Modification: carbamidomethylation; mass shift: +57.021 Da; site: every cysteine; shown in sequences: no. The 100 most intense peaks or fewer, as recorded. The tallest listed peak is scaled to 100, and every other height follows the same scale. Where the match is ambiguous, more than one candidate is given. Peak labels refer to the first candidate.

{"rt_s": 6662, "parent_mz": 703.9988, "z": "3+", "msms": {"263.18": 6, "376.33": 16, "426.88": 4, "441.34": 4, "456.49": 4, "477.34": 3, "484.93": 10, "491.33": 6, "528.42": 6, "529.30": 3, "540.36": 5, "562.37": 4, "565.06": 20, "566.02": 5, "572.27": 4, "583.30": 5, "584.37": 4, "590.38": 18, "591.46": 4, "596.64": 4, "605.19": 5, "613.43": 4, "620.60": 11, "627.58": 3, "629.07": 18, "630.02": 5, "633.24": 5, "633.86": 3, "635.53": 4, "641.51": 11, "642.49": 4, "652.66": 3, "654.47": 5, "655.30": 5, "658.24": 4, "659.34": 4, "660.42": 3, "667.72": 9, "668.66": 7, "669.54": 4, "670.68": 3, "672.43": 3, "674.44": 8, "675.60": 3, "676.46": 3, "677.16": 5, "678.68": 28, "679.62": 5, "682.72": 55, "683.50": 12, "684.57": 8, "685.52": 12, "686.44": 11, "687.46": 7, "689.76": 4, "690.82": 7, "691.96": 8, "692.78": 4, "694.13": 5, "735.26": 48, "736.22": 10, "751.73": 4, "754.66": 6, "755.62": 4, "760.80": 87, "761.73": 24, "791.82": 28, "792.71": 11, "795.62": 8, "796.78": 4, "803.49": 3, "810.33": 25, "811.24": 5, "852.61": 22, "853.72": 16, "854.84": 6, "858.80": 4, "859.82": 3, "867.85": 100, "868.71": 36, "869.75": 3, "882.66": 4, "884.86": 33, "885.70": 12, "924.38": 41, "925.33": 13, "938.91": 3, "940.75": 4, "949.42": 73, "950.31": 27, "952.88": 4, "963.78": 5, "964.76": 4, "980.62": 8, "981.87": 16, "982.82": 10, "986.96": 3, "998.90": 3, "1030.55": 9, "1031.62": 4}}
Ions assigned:
y6: 795.62
y7 +G: 852.61
y13^2: 760.80
y15^2 +DV: 867.85
y16^2 +I: 924.38
b2 +M(ox)D: 263.18
b3 +I: 376.33
b5 +DV: 590.38
b9: 1030.55
b5 iso1: 591.46
y6 iso1: 796.78
b9 iso1: 1031.62
Likeliest peptide: M(ox)DIDVPDVEVQ(deam)GPDWHLK, low, 50% / something else, low, 50%

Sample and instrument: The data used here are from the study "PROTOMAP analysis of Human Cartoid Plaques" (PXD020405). Sampled organism(s): Homo sapiens. Sample details: material: carotid atherosclerotic plaque tissue; clinical group: carotid atherosclerosis; method: SDS-PAGE in-gel tryptic digest, label-free LC-MS/MS; fraction: gel band 3. Cleaved with trypsin. Method used for fragmentation: CID. Fragment masses are of low resolution, good to about 0.5 m/z.